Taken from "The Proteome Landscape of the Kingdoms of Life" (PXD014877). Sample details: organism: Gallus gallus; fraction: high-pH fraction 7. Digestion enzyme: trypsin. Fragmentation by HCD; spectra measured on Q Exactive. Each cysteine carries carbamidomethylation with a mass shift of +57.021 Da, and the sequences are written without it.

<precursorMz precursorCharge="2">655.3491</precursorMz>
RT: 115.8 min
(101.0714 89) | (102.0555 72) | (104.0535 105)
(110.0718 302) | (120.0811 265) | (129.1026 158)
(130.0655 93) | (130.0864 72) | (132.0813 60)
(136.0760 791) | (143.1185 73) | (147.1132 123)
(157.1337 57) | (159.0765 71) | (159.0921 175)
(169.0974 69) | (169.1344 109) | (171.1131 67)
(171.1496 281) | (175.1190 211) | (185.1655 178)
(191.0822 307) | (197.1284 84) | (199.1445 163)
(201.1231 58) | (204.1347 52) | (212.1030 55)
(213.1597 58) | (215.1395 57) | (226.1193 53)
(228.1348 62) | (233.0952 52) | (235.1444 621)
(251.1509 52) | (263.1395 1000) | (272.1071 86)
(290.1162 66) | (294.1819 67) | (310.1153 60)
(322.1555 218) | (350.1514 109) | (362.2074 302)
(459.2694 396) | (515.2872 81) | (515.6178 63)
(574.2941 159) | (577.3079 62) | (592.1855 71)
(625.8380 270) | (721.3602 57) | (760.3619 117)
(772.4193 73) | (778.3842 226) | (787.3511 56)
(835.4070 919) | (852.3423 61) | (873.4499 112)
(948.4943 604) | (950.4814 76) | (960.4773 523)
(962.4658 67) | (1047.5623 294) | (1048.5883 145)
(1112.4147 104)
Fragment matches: y1 +R (175.1190), y4 +GVQ (459.2694), y5 +D (574.2941), y6 +F (721.3602), y7 +G (778.3842), y8 +G (835.4070), y9 +I (948.4943), y10 +V (1047.5623), b2 +VY (263.1395), b3 +V (362.2074), a2 (235.1444), int(IG-CO) (143.1185), int(IG) (171.1131), int(VI-CO) (185.1655), int(VI) (213.1597), int(VQ) (228.1348), immonium Q (101.0714), immonium F (120.0811), immonium Y (136.0760)
Best hit: VYVIGGFDGVQR
Probability correct: 0.99
Runners-up: none
Modified residues: none
Theoretical neutral mass: 1308.6826 Da
Precursor mass error: +0.8 ppm
Matched intensity: 55%
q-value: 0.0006
Source protein: Kelch like family member 6 (KLHL6, F1P3D7)
Location: 412-423
Neutral mass: 1308.684 Da